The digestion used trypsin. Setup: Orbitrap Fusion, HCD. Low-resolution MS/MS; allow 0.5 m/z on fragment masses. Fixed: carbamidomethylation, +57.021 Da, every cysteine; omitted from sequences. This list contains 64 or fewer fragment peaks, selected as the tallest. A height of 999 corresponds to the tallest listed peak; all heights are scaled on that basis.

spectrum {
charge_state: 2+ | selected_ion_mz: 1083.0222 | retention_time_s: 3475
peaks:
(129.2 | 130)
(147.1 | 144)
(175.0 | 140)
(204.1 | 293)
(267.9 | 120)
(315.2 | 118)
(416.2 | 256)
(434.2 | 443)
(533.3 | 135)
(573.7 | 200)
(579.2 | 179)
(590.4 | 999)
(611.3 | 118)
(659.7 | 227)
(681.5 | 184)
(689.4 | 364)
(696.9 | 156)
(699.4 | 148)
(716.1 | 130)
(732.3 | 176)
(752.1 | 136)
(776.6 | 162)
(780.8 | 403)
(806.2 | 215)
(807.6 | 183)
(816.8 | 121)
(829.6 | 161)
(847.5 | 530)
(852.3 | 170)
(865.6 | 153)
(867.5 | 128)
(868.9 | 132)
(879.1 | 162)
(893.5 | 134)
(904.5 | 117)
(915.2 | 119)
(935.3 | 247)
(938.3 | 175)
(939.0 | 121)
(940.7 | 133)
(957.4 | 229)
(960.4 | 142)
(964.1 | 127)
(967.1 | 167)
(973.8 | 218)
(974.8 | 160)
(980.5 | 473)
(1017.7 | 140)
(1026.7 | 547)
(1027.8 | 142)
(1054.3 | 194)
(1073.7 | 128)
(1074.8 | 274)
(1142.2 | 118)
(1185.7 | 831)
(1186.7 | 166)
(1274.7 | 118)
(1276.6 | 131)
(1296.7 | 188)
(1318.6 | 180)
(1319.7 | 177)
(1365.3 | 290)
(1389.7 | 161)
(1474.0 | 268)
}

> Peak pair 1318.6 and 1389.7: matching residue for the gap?
Measured gap 71.1 versus residue mass 71.0: a match to alanine (A).

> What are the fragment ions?
147.1 (y1), 204.1 (y2), 315.2 (y3-H2O), 416.2 (y4-H2O), 434.2 (y4), 533.3 (y5), 590.4 (y6), 689.4 (y7), 847.5 (y9), 852.3 (b7), 960.4 (y10), 980.5 (b8), 1026.7 (y19²⁺), 1185.7 (y12), 1186.7 (y12 M+1), 1296.7 (y13-NH3), 1318.6 (b11), 1319.7 (b11 M+1), 1389.7 (b12)

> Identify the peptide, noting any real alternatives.
- IPGCTYCQPQIASVGVTEGK [confident]

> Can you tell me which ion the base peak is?
The signal at m/z 590.4 corresponds to y6, namely the last 6 residues (GVTEGK), charge 1+.

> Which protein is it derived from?
Dihydrolipoyl dehydrogenase (pdhD, Q8KTE6), residues 360 to 379; number of other genes with the same peptide: 2.

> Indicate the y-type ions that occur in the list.
y1, y2, y4, y5, y6, y7, y9, y10, y12 and y19.